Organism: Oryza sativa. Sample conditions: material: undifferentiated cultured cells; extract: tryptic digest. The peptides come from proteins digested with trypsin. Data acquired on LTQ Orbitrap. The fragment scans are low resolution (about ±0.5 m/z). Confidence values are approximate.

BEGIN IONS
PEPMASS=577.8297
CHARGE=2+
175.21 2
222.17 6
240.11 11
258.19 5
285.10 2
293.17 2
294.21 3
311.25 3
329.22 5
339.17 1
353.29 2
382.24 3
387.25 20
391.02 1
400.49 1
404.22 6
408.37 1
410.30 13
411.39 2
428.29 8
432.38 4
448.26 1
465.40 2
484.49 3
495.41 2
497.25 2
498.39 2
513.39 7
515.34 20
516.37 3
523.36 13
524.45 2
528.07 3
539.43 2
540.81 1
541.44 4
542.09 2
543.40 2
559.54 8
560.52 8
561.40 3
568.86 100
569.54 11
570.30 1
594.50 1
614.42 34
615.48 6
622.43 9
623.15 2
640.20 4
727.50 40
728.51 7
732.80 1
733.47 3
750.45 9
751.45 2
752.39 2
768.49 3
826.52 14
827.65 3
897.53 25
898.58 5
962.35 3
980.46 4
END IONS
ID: EKAVIVQPDR (confidence 0.99)
Mods: none | Molecular formula: C50H87N15O16 | Error: -0.6 ppm | Bond coverage: 7 of 9
Peak identities:
y1 175.21
b2-H2O 240.11
b2 258.19
b3-H2O 311.25
b3 329.22
y3 387.25
b4-H2O 410.30
b4 428.29
y4 515.34
y4 13C 516.37
b5-H2O 523.36
b5 541.44
prec-H2O^2 568.86
y5 614.42
y5 13C 615.48
b6-H2O 622.43
y6 727.50
y6 13C 728.51
b7-H2O 750.45
b7 768.49
y7 826.52
y7 13C 827.65
y8 897.53
y8 13C 898.58
b9 980.46